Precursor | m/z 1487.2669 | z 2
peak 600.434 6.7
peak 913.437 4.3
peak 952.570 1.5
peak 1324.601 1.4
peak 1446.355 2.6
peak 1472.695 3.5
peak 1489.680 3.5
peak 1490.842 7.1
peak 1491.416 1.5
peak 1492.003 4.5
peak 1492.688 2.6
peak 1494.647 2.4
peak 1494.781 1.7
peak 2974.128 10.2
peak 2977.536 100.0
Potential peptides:
#1 LTNGNEVNAYIPGEGHNLQEHSIVLVR, probability 60%
Observed mass: 2972.519 Da
Annotated peaks:
- 913.44: b(9)
- 1472.70: b(14)
- 952.57: y(8)

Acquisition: The origin of the sample is Flavobacterium johnsoniae. Recorded for this sample: medium: CYE medium. Digestion protease: trypsin. The mass spectrometer was timsTOF Pro.